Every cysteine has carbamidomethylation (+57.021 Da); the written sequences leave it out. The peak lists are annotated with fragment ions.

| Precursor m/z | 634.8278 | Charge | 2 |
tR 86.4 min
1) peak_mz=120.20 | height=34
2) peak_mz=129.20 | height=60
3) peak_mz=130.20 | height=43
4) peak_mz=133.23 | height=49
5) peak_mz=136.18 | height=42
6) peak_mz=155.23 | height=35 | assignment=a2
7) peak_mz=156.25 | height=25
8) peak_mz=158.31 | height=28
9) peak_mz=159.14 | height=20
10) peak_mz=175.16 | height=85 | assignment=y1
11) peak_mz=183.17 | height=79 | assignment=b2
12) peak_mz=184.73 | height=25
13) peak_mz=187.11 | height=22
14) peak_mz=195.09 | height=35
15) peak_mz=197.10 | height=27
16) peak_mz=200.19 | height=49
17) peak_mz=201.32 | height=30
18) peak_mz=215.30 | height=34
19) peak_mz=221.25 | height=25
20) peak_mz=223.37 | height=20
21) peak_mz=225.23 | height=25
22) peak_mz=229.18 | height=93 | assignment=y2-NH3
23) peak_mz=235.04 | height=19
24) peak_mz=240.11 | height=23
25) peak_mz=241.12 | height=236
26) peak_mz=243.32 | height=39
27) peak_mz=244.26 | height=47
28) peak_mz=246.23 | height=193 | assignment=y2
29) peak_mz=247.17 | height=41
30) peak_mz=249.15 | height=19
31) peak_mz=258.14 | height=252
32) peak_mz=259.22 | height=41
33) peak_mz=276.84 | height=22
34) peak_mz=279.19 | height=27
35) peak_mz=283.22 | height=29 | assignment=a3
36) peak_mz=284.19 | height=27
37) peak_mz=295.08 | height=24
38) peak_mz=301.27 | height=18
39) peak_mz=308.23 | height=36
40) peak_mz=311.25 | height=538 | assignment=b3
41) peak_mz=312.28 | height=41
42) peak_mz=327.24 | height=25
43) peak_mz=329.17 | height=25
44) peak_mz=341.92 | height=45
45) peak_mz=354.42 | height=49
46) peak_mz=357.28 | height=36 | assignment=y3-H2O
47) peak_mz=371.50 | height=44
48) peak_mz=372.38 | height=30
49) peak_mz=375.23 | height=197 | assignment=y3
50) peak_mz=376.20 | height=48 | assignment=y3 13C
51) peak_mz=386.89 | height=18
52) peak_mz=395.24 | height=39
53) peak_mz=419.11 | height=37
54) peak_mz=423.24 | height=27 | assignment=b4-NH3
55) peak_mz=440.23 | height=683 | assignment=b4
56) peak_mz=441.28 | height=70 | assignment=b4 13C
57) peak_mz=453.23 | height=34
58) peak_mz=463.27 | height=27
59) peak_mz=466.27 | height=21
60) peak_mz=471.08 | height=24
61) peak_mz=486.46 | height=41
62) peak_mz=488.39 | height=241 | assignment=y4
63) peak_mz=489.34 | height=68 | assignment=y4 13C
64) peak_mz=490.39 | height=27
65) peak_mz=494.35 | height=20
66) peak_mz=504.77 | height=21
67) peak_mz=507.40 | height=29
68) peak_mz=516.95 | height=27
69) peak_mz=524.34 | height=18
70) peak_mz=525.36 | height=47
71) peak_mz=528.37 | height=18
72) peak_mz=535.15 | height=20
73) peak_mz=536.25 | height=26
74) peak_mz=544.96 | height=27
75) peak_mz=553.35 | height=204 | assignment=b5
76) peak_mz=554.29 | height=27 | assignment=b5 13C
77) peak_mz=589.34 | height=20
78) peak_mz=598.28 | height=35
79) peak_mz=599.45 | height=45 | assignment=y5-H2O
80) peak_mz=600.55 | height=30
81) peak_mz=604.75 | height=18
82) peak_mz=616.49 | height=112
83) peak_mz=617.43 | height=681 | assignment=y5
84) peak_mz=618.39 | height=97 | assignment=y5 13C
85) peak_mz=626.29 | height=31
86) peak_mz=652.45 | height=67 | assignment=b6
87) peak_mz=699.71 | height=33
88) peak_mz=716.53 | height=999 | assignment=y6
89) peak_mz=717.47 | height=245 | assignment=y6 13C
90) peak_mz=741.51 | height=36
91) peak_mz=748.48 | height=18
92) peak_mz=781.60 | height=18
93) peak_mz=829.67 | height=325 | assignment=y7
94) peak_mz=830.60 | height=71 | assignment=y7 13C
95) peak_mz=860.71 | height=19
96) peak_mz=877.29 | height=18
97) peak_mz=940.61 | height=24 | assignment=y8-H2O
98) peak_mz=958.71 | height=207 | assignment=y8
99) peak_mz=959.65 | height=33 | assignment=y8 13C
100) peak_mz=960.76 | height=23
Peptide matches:
1) [Gln->pyro-Glu]-QAQEIVELEAR, almost certain
Mods: cyclisation to pyroglutamate on the N-terminus
Molecular formula: C54H89N15O20
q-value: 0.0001
Species: Deinococcus radiodurans
Neutral mass: 1267.641 Da
Order taken from the database: Q1-A2

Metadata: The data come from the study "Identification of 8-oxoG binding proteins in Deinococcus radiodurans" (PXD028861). Taxon: Deinococcus radiodurans R1 = ATCC 13939 = DSM 20539. Recorded for this sample: strain: R1 (ATCC 13939); material: whole-cell lysate; genotype: wild type; treatment: 8-oxoG-modified RNA bait; medium: TGY; time: harvested at OD600 0.8; extract: RNA affinity pull-down eluate. The digest was prepared with trypsin. MS/MS fragmentation: HCD. Fragments were measured at unit resolution, so match them within 0.5 m/z.